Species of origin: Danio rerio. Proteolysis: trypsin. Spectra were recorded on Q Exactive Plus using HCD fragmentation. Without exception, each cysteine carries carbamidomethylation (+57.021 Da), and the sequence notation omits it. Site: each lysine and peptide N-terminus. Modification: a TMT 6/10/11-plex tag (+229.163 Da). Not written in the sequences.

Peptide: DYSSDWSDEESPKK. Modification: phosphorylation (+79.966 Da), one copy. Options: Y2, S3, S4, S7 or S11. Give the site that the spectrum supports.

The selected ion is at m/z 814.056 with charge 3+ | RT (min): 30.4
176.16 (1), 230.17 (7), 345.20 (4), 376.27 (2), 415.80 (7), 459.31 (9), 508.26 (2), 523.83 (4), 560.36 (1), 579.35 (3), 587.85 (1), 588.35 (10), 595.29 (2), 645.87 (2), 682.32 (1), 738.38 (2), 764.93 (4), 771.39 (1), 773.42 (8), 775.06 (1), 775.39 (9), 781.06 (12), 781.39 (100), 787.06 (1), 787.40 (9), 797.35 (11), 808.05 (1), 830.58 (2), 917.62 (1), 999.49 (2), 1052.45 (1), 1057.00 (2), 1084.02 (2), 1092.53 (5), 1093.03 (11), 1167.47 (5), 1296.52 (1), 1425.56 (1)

The modification must be on S7, not on S4, to fit b4 at 682.32 and b5 at 797.35. Checked against b3 at 595.29, b4 at 682.32 and b5 at 797.35: S7 fits, no fit for S3. Checked against y4 2+ at 459.31, y5 2+ at 523.83 and y6 2+ at 588.35: S7 fits, no fit for S11. Site = S7; peptide = DYSSDWS[Phospho]DEESPKK.

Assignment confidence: high
Labelled peaks: b1 345.20; y1 376.27; y3 2+ 415.80; y4 2+ 459.31; b2 508.26; y5 2+ 523.83; y6-H2O 2+ 579.35; y6 2+ 588.35; b3 595.29; y7 2+ 645.87; b4 682.32; y9-H3PO4 2+ 773.42; prec-H3PO4 3+ 781.39; b5 797.35; prec-H2O 3+ 808.05; y3 830.58; y4 917.62; y13-H3PO4 2+ 999.49; b7-H3PO4 1052.45; b8-H3PO4 1167.47; b9-H3PO4 1296.52; b10-H3PO4 1425.56